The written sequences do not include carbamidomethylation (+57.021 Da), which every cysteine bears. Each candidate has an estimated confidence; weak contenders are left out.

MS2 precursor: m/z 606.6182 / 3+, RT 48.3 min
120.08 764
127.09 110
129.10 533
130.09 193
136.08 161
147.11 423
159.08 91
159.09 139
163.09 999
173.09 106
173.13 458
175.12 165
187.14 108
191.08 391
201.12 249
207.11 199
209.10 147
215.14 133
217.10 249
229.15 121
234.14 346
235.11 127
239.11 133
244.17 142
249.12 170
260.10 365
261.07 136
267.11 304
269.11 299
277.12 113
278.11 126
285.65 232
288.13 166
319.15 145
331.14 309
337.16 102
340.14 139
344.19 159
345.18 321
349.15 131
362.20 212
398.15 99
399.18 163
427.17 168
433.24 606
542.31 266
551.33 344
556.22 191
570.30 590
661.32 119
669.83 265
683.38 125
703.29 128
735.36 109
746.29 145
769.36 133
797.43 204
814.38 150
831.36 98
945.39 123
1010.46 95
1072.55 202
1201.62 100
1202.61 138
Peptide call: (carb)-FSAMHEFQNLHAQSK (99%)
PTMs: carbamylation on the N-terminus
Precursor mass error: +0.7 ppm
Bonds covered: 12 of 14
Protein: Glycogen [starch] synthase, muscle (GYS1, P13807)
Position in protein: 287-301
Neutral mass: 1816.833 Da
Order not fixed by the main ion series: H5-E6, F7-Q8
Ions assigned: 120.08 imm(F); 129.10 y1-H2O; 130.09 y1-NH3; 147.11 y1; 159.08 int SA; 163.09 a1; 173.09 y3-NH3^2+; 191.08 b1; 209.10 int HA; 234.14 y2; 239.11 int HE-CO; 249.12 int EF-CO; 260.10 b2-H2O; 267.11 int HE; 269.11 int MH; 277.12 int EF; 278.11 b2; 285.65 y5^2+; 331.14 b3-H2O; 337.16 int HAQ; 340.14 int AMH; 344.19 y3-H2O; 345.18 y3-NH3; 349.15 b3; 362.20 y3; 398.15 int MHE; 427.17 int SAMH; 433.24 y4; 570.30 y5; 661.32 y11-NH3^2+; 669.83 y11^2+; 683.38 y6; 735.36 y12^2+; 746.29 b6; 797.43 y7; 814.38 y14^2+; 1072.55 y9

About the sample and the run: Sampled organism(s): Homo sapiens. The digestion used trypsin. Precursors were fragmented using HCD.